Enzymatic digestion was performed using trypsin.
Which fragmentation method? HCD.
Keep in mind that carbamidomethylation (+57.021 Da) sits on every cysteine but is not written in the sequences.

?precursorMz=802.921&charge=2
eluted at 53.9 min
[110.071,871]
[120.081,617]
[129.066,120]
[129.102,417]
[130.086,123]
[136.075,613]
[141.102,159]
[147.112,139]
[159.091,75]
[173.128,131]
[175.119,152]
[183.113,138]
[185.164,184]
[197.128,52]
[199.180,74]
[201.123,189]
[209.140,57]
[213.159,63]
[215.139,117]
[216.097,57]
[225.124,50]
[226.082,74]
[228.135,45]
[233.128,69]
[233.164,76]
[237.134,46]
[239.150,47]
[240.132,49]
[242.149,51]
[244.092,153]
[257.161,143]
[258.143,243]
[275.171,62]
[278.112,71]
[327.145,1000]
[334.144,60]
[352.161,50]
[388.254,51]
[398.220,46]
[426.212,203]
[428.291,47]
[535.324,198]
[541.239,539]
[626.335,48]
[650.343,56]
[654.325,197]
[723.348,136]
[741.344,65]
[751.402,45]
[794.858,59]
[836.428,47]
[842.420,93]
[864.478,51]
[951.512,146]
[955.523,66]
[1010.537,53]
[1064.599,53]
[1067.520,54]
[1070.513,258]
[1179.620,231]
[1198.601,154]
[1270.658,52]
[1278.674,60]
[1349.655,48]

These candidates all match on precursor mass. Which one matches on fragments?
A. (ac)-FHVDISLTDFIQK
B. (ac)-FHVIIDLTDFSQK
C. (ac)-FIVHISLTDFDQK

Which one? A, (ac)-FHVDISLTDFIQK. Series b and y, matched ions: 17 for A, 6 for B and 2 for C.

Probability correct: 99%
Ion assignments:
y1+	147.112
y2+	275.171
y3+	388.254
y4+	535.324
y5+	650.343
y6+	751.402
y7+	864.478
y8+	951.512
y9+	1064.599
y10+	1179.620
y11+	1278.674
b2+	327.145
b3+	426.212
b4+	541.239
b5+	654.325
b6+	741.344
b9+	1070.513
y1-H2O+	129.102
y1-NH3+	130.086
y2-H2O+	257.161
y2-NH3+	258.143
b6-H2O+	723.348
b7-H2O+	836.428
a3+	398.220
internal IS-CO	173.128
internal IS-H2O	183.113
internal LT-H2O	197.128
internal IS	201.123
internal HV-CO	209.140
internal LT	215.139
internal HV	237.134
internal IQ	242.149
internal HVD	352.161
immonium H	110.071
immonium F	120.081